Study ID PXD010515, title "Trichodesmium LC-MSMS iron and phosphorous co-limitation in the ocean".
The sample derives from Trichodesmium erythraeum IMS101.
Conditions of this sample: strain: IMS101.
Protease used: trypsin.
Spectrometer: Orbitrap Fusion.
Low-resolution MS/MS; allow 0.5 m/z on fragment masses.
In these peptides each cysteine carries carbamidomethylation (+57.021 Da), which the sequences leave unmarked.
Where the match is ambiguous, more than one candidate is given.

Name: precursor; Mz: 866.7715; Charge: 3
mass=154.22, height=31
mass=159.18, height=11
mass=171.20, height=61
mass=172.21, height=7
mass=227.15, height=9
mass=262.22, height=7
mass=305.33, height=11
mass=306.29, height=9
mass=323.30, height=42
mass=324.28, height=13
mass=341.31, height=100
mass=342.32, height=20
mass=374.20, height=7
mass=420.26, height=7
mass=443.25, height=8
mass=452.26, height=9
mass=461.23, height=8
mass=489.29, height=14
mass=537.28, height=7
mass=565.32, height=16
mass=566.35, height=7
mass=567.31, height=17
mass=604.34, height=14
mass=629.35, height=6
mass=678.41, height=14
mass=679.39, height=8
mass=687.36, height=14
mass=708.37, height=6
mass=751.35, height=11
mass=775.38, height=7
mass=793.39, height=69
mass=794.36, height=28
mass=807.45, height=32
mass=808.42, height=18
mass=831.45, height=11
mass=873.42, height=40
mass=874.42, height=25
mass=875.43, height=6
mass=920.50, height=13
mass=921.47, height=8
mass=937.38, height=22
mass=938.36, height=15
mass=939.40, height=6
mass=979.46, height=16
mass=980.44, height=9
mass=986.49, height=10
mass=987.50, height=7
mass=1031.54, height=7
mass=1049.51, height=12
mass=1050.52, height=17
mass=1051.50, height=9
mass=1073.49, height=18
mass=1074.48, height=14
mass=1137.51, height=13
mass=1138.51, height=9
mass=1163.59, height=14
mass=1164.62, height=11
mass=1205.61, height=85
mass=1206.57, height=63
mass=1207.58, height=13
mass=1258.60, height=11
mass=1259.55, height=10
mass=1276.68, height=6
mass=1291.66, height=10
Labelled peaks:
W immonium	159.18
y2	262.22
b4	452.26
b8++	461.23
y4	489.29
a5	537.28
b5	565.32
b5 isotope	566.35
y5	604.34
b6	678.41
y6	751.35
b7	807.45
b7 isotope	808.42
b8	920.50
b8 isotope	921.47
y7	937.38
y7 isotope	938.36
b9-H2O	1031.54
b9	1049.51
y8	1050.52
y8 isotope	1051.50
y9	1137.51
y9 isotope	1138.51
b10	1163.59
b10 isotope	1164.62
b11	1276.68
Suggested sequence: VTNHLLEIENLGQSIWM[Oxidation]DNLSR, probability 0.99
Mods: oxidation on M17
Molecular formula: C112H180N32O37S
Calculated mass: 2597.2908 Da
Precursor error: +0.7 ppm
Explained intensity: 28%
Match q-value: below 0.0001